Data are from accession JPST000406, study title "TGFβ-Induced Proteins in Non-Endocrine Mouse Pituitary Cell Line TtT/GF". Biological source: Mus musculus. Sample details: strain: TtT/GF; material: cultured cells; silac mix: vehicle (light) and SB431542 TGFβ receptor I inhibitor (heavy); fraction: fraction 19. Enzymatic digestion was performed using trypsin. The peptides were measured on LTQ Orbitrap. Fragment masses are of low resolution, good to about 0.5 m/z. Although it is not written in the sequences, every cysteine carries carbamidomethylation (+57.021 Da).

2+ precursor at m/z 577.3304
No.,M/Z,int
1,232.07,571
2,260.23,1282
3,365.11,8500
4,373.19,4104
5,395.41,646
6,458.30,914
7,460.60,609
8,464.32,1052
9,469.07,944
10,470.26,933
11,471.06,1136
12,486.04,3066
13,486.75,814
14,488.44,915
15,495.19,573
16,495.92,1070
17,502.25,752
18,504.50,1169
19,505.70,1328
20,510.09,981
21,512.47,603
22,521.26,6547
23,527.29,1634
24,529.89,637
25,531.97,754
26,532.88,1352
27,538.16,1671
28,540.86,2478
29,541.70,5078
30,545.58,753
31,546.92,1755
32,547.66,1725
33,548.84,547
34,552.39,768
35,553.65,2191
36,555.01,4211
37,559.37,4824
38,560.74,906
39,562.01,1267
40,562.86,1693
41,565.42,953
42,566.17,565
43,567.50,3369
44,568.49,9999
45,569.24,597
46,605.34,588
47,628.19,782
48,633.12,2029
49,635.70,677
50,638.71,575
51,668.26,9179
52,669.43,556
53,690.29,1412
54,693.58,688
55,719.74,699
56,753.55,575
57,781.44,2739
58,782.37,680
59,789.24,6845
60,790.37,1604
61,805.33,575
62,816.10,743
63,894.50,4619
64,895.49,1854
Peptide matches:
1. CVLIFGVPSR[+6.0201] [99%]
Elemental formula: C46[13C]6H86N14O13S
Theoretical neutral mass: 1152.6421 Da
Precursor error: +3.6 ppm
Cleavages seen: 6 of 9
Measured neutral mass: 1152.646 Da
Stretches of unproven order: C1-V2, P8-R10
Peak labels:
ion	m/z
parent-H2O(2+)	568.49
y6	668.26
y3	365.11
b7	789.24
y5	521.26
y8	894.50
b3	373.19
b4	486.04
y7	781.44
b5	633.12
y8 iso1	895.49
b7 iso1	790.37
b6	690.29
y4	464.32
y7 iso1	782.37
a5	605.34
a2	232.07
y6 iso1	669.43